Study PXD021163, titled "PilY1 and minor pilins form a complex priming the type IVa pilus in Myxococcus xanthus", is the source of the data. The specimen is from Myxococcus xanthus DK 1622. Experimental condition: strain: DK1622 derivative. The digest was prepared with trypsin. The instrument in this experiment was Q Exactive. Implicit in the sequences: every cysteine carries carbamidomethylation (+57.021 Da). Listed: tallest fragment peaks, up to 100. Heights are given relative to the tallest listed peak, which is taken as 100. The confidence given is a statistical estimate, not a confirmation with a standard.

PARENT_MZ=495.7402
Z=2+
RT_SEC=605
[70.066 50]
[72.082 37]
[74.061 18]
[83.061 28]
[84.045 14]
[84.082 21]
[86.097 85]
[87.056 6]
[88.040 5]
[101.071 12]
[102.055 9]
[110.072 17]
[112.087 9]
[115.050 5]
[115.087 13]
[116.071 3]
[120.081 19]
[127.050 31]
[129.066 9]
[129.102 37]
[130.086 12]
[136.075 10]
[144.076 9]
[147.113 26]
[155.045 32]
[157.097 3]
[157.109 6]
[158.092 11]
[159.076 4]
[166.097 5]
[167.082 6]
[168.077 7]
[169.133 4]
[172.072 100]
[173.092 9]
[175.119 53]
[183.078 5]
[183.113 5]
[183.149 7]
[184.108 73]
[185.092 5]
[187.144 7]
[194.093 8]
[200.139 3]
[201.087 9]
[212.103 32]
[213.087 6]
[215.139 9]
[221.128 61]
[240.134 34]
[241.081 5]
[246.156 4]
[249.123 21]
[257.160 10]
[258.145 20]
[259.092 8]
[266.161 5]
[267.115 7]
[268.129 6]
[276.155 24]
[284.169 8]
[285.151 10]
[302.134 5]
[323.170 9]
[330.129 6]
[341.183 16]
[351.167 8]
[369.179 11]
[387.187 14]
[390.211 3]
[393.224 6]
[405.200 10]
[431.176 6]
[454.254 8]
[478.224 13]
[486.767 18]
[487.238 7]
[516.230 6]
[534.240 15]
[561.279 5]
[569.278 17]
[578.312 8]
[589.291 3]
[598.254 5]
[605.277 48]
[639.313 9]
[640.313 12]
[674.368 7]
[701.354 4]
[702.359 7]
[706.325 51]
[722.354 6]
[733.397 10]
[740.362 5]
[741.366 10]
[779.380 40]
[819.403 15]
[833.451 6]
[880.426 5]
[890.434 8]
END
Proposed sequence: GNLTAEEEK
Confidence: near certain
Modified residues: none; Elemental formula: C40H67N11O18; Mass error: -0.7 ppm; Intensity explained: 40%; Bond coverage: 7 of 8; Organism: Myxococcus xanthus; Stretches of unproven order: G1-N2
Fragment annotation: b2 = 172.072; immonium L/I = 86.097; y6 = 706.325; y5 = 605.277; y1-H2O = 129.102; b2-NH3 = 155.045; y1 = 147.113; y2 = 276.155; immonium K-NH3 = 84.082; y2-H2O = 258.145; immonium T = 74.061; y4 = 534.240; y7 = 819.403; y3-H2O = 387.187; immonium E-H2O = 84.045; y1-NH3 = 130.086; b4-NH3 = 369.179; a3 = 257.160; y3 = 405.200; immonium E = 102.055; a2 = 144.076; y4-H2O = 516.230; internal AEE = 330.129; b3-NH3 = 268.129; immonium N = 87.056; internal TAEE = 431.176; internal TAE = 302.134